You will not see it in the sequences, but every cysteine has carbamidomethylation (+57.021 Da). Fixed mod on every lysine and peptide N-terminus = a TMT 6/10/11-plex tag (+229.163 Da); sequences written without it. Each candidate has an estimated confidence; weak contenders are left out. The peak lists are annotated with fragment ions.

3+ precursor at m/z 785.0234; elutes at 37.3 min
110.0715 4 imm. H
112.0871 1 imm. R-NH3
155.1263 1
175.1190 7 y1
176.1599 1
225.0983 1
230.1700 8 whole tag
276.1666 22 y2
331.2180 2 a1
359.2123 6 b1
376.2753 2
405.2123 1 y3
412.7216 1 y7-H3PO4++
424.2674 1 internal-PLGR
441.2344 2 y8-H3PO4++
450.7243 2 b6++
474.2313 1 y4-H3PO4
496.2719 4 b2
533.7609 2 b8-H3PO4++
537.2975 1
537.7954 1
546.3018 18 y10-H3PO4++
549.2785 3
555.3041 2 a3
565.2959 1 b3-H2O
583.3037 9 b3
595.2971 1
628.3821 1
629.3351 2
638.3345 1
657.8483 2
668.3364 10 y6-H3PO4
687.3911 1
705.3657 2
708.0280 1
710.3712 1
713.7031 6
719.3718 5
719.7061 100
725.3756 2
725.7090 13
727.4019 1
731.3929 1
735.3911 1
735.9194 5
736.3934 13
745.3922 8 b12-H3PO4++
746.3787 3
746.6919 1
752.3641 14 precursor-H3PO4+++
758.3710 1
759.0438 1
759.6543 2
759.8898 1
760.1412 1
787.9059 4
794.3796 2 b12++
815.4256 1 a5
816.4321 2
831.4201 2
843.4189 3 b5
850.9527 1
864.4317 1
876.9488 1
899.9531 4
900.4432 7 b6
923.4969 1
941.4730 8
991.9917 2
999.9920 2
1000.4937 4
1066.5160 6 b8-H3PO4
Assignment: EHSPYGPS(ph)PLGRPPS(ph)ETR (confident)
PTMs: phosphorylation on S8 and phosphorylation on S15; Chemical formula: C93[13C]4H152N27[15N]O36P2; Monoisotopic mass: 2352.0504 Da; Precursor error: -0.9 ppm; Bonds covered: 9 of 17; Protein match: Melanoma inhibitory activity protein 2 (Mia2, Q91ZV0); Order not fixed by the main ion series: P4-Y5, P7-R12, P13-S15

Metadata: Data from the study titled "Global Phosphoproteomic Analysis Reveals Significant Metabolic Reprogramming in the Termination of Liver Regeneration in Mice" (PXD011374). The sample analysed here came from Mus musculus. Sample conditions: material: liver; extract: phosphopeptides (IMAC enrichment). Digestion protease: trypsin. Fragment spectra were generated by HCD and measured on Q Exactive Plus.